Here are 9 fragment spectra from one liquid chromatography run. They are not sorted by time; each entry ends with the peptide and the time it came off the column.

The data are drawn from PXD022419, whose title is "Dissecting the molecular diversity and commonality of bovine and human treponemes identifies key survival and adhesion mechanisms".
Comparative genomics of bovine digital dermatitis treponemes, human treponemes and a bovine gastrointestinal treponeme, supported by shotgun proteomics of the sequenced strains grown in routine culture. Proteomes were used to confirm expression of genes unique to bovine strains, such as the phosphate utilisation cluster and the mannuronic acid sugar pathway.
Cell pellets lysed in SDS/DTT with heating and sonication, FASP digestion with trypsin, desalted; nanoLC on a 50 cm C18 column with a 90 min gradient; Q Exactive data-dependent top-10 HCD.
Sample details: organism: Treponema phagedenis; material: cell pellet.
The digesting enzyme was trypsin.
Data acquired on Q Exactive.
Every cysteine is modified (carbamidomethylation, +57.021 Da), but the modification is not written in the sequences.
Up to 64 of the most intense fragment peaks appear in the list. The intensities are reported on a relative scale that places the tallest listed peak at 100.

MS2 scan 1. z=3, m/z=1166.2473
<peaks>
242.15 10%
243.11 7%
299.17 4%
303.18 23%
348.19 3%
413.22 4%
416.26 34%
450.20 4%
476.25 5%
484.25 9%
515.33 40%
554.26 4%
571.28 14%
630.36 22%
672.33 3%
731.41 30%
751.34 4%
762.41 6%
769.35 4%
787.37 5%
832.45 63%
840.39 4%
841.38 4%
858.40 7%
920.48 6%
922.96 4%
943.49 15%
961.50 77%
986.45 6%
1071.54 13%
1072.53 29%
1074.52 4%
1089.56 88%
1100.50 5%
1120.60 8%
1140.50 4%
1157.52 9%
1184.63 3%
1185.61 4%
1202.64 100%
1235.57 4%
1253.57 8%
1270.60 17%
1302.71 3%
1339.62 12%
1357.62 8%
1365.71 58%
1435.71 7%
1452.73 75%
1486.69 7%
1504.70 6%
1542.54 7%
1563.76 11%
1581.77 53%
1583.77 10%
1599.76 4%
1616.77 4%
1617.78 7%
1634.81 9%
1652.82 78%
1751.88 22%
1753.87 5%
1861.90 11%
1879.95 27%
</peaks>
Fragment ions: y2 at 303.18; y3 at 416.26; y4 at 515.33; y5 at 630.36; y6 at 731.41; y7 at 832.45; y8 at 961.50; y9 at 1089.56; y10 at 1202.64; y11 at 1365.71; y12 at 1452.73; y13 at 1581.77; y14 at 1652.82; y15 at 1751.88; y16 at 1879.95; b4 at 413.22; b5 at 484.25; b6 at 571.28; b7 at 672.33; b8 at 787.37; b9 at 858.40; b10 at 986.45; b11 at 1100.50; b12 at 1157.52; b13 at 1270.60; b14 at 1357.62; b15 at 1504.70; b16 at 1617.78; y8-H2O at 943.49; y9-H2O at 1071.54; y9-NH3 at 1072.53; y10-H2O at 1184.63; y10-NH3 at 1185.61; y12-NH3 at 1435.71; y13-H2O at 1563.76; y14-H2O at 1634.81; b6-NH3 at 554.26; b8-H2O at 769.35; b9-H2O at 840.39; b9-NH3 at 841.38; b12-NH3 at 1140.50; b13-NH3 at 1253.57; b14-H2O at 1339.62; b15-H2O at 1486.69; internal IQ at 242.15; internal NQ at 243.11; internal QVA at 299.17; internal ISF at 348.19; internal SFIQ at 476.25
Top hit: GLNQASTN[Deamidated]AQNGISFIQVAESYLQETTDVIQR
Est. probability: 98%
Lower-ranked matches: n/a
Recorded at 98.2 min

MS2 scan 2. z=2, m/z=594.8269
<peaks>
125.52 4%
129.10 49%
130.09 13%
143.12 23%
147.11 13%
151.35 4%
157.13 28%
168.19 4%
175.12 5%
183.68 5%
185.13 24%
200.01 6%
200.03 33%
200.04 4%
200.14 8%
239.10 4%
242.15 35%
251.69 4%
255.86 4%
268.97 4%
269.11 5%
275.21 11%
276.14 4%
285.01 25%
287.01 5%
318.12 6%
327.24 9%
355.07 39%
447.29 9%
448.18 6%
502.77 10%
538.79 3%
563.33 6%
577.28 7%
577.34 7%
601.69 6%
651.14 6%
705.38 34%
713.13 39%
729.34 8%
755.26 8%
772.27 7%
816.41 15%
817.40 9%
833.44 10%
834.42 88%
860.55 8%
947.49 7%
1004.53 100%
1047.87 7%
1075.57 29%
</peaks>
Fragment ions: y1 at 147.11; y2 at 275.21; y4 at 447.29; y6 at 705.38; y7 at 834.42; y9 at 1004.53; y9²⁺ at 502.77; y10 at 1075.57; b2 at 185.13; b3 at 242.15; y1-H2O at 129.10; y1-NH3 at 130.09; y7-H2O at 816.41; a2 at 157.13; internal AK at 200.14
Top hit: LAGIQ[Deamidated]EETAKK
Est. probability: 99%
Lower-ranked matches: n/a
Recorded at 24.0 min

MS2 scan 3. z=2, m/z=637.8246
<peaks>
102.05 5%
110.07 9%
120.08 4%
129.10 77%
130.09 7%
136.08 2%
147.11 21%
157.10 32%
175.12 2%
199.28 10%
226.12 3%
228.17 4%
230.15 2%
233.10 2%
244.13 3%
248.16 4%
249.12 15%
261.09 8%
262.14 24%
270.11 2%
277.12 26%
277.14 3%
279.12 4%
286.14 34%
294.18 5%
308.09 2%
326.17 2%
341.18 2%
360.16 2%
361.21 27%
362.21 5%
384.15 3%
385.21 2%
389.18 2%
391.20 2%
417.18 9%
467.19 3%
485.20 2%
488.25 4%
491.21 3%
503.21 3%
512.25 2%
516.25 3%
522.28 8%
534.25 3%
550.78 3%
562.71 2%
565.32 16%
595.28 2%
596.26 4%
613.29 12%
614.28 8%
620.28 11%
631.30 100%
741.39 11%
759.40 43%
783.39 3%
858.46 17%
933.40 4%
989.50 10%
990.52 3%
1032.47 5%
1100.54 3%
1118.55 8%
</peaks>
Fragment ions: y1 at 147.11; y2 at 248.16; y3 at 362.21; y5 at 534.25; y6 at 631.30; y7 at 759.40; y8 at 858.46; y9 at 989.50; y10 at 1118.55; b2 at 157.10; b3 at 286.14; b4 at 417.18; b5 at 516.25; b7 at 741.39; y1-NH3 at 130.09; y2-H2O at 230.15; y6-H2O at 613.29; y6-NH3 at 614.28; y10-H2O at 1100.54; y10-H2O²⁺ at 550.78; b8-NH3²⁺ at 391.20; a2 at 129.10; a4 at 389.18; a5 at 488.25; internal VK at 228.17; internal EM-CO at 233.10; internal EM at 261.09; internal PGD at 270.11; internal VEM at 360.16; internal PGDN at 384.15; internal PGDNT at 485.20; imm. E at 102.05
Top hit: GVEMVKPGDNTK
Est. probability: 99%
Lower-ranked matches: n/a
Recorded at 23.1 min

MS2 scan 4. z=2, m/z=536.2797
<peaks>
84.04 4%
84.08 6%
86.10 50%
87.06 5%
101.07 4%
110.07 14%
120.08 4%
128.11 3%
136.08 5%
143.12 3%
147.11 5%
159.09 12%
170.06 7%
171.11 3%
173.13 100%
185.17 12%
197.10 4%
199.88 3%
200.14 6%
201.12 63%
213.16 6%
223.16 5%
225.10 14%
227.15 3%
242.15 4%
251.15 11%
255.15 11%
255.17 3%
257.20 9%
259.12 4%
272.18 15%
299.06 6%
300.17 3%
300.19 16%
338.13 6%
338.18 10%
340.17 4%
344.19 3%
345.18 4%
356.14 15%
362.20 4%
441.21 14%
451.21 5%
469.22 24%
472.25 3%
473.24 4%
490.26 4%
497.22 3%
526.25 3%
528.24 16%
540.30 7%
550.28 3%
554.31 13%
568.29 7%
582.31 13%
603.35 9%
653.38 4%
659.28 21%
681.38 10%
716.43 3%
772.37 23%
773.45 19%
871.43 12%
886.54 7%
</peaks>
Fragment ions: y4 at 441.21; y5 at 528.24; y6 at 659.28; y7 at 772.37; y8 at 871.43; b2 at 201.12; b3 at 300.19; a2 at 173.13; internal LG-CO at 143.12; internal LG at 171.11; internal LV-CO at 185.17; internal SH-CO at 197.10; internal LV at 213.16; internal HL-CO at 223.16; internal SH at 225.10; internal HL at 251.15; internal MSH-H2O at 338.13; internal SHL at 338.18; internal MSH at 356.14; internal LMSH at 469.22; imm. L/I at 86.10; imm. H at 110.07
Top hit: SLVLMSHLGD
Est. probability: 99%
Lower-ranked matches: n/a
Recorded at 53.5 min

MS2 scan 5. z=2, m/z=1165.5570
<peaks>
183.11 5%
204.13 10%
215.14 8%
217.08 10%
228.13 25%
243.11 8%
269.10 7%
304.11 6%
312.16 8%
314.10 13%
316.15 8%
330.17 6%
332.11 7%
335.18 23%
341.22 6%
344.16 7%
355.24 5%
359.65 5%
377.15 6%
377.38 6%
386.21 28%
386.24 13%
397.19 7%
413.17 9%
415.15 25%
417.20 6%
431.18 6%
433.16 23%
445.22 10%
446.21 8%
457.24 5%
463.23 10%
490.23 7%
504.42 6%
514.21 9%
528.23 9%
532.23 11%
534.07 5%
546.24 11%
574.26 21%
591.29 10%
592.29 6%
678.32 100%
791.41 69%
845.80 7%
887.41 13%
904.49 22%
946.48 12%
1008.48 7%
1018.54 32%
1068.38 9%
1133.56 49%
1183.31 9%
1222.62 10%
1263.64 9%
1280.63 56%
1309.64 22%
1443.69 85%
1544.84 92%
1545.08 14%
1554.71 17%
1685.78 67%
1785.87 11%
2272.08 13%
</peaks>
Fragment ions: y2 at 204.13; y3 at 335.18; y4 at 463.23; y5 at 591.29; y6 at 678.32; y7 at 791.41; y8 at 904.49; y9 at 1018.54; y10 at 1133.56; y11 at 1280.63; y12 at 1443.69; b2 at 215.14; b3 at 330.17; b4 at 417.20; b5 at 546.24; b8 at 887.41; y4-H2O at 445.22; y4-NH3 at 446.21; y5-NH3 at 574.26; y13-NH3 at 1554.71; b3-H2O at 312.16; b5-H2O at 528.23; internal TD at 217.08; internal NI at 228.13; internal NQ at 243.11; internal TDS at 304.11; internal DSE-H2O at 314.10; internal SEV at 316.15; internal DSE at 332.11; internal NIL at 341.22; internal SQQ at 344.16; internal FN[Deamidated]N at 377.15; internal DSEV at 431.18; internal TDSE at 433.16; internal LSQQ at 457.24; internal FN[Deamidated]NI at 490.23
Top hit: ITDSEVNQYFN[Deamidated]NILSQQMGK
Est. probability: 98%
Lower-ranked matches: n/a
Recorded at 74.1 min

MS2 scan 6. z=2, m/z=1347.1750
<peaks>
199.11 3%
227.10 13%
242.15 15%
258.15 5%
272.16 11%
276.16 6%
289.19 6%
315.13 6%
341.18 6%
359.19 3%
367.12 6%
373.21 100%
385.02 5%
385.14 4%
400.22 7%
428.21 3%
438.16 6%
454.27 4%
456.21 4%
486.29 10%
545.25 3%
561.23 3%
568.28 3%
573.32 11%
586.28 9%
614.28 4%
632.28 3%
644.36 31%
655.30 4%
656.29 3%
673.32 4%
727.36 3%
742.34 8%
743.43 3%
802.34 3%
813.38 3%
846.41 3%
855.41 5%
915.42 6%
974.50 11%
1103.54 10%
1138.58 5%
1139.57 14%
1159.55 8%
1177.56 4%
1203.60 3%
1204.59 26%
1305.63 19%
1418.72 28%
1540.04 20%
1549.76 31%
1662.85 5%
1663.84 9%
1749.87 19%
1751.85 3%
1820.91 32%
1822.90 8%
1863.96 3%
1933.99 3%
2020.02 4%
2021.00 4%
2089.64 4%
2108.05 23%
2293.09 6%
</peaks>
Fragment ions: y2 at 276.16; y3 at 373.21; y4 at 486.29; y5 at 573.32; y6 at 644.36; y7 at 743.43; y9 at 974.50; y10 at 1103.54; y11 at 1204.59; y12 at 1305.63; y13 at 1418.72; y14 at 1549.76; y15 at 1662.85; y16 at 1749.87; y17 at 1820.91; y18 at 1933.99; y20 at 2108.05; b3 at 272.16; b4 at 400.22; b6 at 586.28; b7 at 673.32; y2-H2O at 258.15; b6-H2O at 568.28; b7-H2O at 655.30; b7-NH3 at 656.29; b8-H2O at 742.34; b9-H2O at 855.41; internal PE-CO at 199.11; internal PE at 227.10; internal LQ at 242.15; internal QN[Deamidated]A at 315.13; internal ASSI at 359.19; internal ALQN[Deamidated] at 428.21
Top hit: SALQN[Deamidated]ASSIASLMLTTECAVASIPEK
Est. probability: 95%
Lower-ranked matches: n/a
Recorded at 91.0 min

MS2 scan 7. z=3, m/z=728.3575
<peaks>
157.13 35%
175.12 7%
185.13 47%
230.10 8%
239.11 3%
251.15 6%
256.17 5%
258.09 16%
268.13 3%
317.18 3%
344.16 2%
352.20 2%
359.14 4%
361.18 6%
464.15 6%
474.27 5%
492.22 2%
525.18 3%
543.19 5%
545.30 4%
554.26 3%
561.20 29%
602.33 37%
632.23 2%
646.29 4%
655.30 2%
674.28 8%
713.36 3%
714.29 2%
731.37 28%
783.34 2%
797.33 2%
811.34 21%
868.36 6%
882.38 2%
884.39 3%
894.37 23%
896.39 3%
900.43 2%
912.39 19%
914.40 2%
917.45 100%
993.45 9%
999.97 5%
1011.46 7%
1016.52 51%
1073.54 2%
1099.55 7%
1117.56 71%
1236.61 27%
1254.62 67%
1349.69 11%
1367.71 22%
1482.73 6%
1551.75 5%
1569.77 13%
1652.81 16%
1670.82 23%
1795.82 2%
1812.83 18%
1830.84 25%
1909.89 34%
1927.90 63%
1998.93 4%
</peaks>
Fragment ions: y1 at 175.12; y3 at 361.18; y4 at 474.27; y5 at 545.30; y6 at 602.33; y7 at 731.37; y8 at 917.45; y9 at 1016.52; y10 at 1117.56; y11 at 1254.62; y12 at 1367.71; y13 at 1482.73; y14 at 1569.77; y15 at 1670.82; y16 at 1830.84; y17 at 1927.90; y18 at 1998.93; y18²⁺ at 999.97; b2 at 185.13; b3 at 256.17; y3-NH3 at 344.16; y7-H2O at 713.36; y8-NH3 at 900.43; y10-H2O at 1099.55; y11-H2O at 1236.61; y12-H2O at 1349.69; y14-H2O at 1551.75; y15-H2O at 1652.81; y16-H2O at 1812.83; y17-H2O at 1909.89; a2 at 157.13; internal PC-CO at 230.10; internal HT at 239.11; internal IH at 251.15; internal PC at 258.09; internal IHT at 352.20; internal PCT at 359.14; internal CTSD at 464.15; internal PCTSD at 561.20; internal PCTSDI at 674.28
Top hit: ALAPCTSDIHTVWEGAIGER
Est. probability: 99%
Lower-ranked matches: n/a
Recorded at 55.9 min

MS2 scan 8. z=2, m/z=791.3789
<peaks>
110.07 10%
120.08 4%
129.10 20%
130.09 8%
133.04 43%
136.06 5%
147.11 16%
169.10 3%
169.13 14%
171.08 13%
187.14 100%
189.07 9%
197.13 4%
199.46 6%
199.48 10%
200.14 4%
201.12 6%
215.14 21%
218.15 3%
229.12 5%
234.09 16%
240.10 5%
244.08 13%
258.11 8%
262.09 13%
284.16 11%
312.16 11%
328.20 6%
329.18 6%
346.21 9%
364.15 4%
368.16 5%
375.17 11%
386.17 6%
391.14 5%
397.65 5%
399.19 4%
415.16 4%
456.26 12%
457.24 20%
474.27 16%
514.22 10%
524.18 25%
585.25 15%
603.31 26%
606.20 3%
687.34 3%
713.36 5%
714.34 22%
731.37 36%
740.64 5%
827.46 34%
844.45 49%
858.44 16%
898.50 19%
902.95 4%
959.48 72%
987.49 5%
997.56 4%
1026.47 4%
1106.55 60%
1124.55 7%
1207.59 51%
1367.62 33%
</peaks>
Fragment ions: y1 at 147.11; y2 at 218.15; y3 at 346.21; y4 at 474.27; y5 at 603.31; y6 at 731.37; y7 at 844.45; y8 at 959.48; y9 at 1106.55; y10 at 1207.59; y11 at 1367.62; b2 at 215.14; b3 at 375.17; y1-H2O at 129.10; y1-NH3 at 130.09; y2-H2O at 200.14; y2-NH3 at 201.12; y3-H2O at 328.20; y3-NH3 at 329.18; y4-H2O at 456.26; y4-NH3 at 457.24; y6-H2O at 713.36; y6-NH3 at 714.34; b2-H2O at 197.13; a2 at 187.14; internal DI at 229.12; internal CT-CO at 234.09; internal QE-H2O at 240.10; internal CT-H2O at 244.08; internal QE at 258.11; internal CT at 262.09; internal TFD at 364.15; internal QEQ-H2O at 368.16; internal QEQ at 386.17; internal CTFD at 524.18; imm. F at 120.08; imm. C(cam) at 133.04
Top hit: TLCTFDIQEQQAK
Est. probability: 99%
Lower-ranked matches: n/a
Recorded at 44.0 min

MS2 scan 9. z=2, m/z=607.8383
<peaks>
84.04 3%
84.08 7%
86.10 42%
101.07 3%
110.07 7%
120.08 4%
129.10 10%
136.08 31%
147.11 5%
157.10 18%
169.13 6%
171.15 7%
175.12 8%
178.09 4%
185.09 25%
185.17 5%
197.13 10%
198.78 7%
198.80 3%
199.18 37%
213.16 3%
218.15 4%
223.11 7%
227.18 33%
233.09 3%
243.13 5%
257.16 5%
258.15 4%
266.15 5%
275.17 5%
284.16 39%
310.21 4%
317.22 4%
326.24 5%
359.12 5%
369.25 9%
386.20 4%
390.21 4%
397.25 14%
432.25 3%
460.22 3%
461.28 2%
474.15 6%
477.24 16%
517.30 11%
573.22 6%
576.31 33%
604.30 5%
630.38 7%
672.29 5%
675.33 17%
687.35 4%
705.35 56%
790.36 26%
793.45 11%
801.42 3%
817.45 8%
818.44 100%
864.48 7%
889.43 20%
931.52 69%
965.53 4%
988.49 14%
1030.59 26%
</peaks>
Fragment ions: y1 at 175.12; y4 at 390.21; y5 at 477.24; y6 at 576.31; y7 at 705.35; y8 at 818.44; y9 at 931.52; y10 at 1030.59; b2 at 185.09; b3 at 284.16; b4 at 397.25; y5-NH3 at 460.22; y7-H2O at 687.35; y8-NH3 at 801.42; b3-H2O at 266.15; a2 at 157.10; a4 at 369.25; internal PV-CO at 169.13; internal VI-CO at 185.17; internal PV at 197.13; internal IL-CO at 199.18; internal VI at 213.16; internal IL at 227.18; internal LQ[Deamidated] at 243.13; internal PVI at 310.21; internal VIL at 326.24; imm. L/I at 86.10
Top hit: SPVILQ[Deamidated]VSSGAR
Est. probability: 99%
Lower-ranked matches: n/a
Recorded at 43.2 min